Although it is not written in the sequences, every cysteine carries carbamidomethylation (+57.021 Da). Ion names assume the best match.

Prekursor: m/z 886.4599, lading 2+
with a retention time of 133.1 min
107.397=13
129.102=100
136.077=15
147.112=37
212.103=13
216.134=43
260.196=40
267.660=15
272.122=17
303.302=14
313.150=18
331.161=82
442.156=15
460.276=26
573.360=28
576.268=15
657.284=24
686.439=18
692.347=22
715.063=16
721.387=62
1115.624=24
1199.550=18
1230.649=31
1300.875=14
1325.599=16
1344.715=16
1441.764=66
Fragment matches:
y1-H2O+ 129.102
y1+ 147.112
internal-PN 212.103
b2+ 216.134
y2+ 260.196
internal-EAA 272.122
b3-H2O+ 313.150
b3+ 331.161
internal-DPND 442.156
y4+ 460.276
y5+ 573.360
b6+ 657.284
y6+ 686.439
b14++ 692.347
y14++ 721.387
y11+ 1115.624
b12+ 1199.550
y12+ 1230.649
y13+ 1344.715
y14+ 1441.764
Potential peptides:
  SKDPNDGTEAALLAELK (0.99)
Theoretical neutral mass: 1770.9000 Da
Error: +3.0 ppm
Share of listed intensity explained: 86%
Source protein: DHAR class glutathione S-transferase (DHAR1, K9Y386)
Location: 181-197
Protein's organism: Physcomitrium patens

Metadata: Sample: Physcomitrium patens. Sample conditions: material: protonema; treatment: high light; time: 1 h; mixed genotypes: wild type background (plastid roGFP2 sensor line) and gr1 knockout. Proteins were digested with trypsin. MS instrument: Q Exactive | fragmentation: HCD.